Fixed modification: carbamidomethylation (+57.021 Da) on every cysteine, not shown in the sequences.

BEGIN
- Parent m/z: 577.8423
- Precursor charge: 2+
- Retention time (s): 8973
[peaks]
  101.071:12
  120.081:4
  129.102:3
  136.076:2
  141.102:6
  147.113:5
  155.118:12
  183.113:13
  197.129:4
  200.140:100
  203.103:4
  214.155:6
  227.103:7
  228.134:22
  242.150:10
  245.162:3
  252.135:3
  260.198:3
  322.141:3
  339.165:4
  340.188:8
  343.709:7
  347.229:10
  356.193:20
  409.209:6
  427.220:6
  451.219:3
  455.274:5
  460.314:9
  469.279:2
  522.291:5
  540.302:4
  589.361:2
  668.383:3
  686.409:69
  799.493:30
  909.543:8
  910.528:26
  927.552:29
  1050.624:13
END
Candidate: NIQLPELSLK
Certainty: 99%
Lower-ranked matches: -
Modifications: none; Formula: C52H91N13O16; Calculated mass: 1153.6707 Da; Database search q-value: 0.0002; Taxon: Gallus gallus; Order taken from the database: N1-I2
Annotated peaks: 200.140 = a2 | 686.409 = y6 | 799.493 = y7 | 927.552 = y8 | 910.528 = y8-NH3 | 228.134 = b2 | 356.193 = b3 | 101.071 = immonium Q | 347.229 = y3 | 242.150 = internal-IQ | 460.314 = y4 | 340.188 = internal-LPE | 909.543 = y8-H2O | 227.103 = internal-PE | 343.709 = y6^2+ | 214.155 = internal-IQ-CO | 427.220 = internal-PELS | 147.113 = y1 | 455.274 = y8-H2O^2+ | 540.302 = internal-PELSL | 339.165 = b3-NH3 | 129.102 = y1-H2O | 260.198 = y2 | 589.361 = y5 | 469.279 = b4

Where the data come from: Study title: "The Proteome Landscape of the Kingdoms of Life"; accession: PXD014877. Digestion was done with trypsin. Mass spectrometer: Q Exactive. Fragmentation method: HCD.